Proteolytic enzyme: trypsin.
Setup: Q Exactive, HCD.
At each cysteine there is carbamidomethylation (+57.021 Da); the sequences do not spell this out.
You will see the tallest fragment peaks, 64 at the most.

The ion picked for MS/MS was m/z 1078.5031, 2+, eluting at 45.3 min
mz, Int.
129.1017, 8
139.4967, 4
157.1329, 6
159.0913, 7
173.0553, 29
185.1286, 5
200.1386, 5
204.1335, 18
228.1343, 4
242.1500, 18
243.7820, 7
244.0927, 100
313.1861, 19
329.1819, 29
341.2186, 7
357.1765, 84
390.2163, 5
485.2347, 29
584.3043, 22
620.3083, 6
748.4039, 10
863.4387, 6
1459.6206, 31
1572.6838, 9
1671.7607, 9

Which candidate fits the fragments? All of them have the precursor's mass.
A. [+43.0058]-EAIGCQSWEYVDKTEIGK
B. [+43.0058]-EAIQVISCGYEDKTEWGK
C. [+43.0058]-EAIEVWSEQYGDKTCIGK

Option B: [+43.0058]-EAIQVISCGYEDKTEWGK. A count of matched b and y ions gives 4 for A, 13 for B and 4 for C.

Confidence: high
Assignments: y1-H2O (129.1017), AI-CO internal (157.1329), immonium W (159.0913), b1 (173.0553), AI internal (185.1286), QV-CO internal (200.1386), y2 (204.1335), QV internal (228.1343), IQ internal (242.1500), b2 (244.0927), AIQ internal (313.1861), a3 (329.1819), IQV internal (341.2186), b3 (357.1765), y3 (390.2163), b4 (485.2347), b5 (584.3043), y5 (620.3083), y6 (748.4039), y7 (863.4387), y12 (1459.6206), y13 (1572.6838), y14 (1671.7607)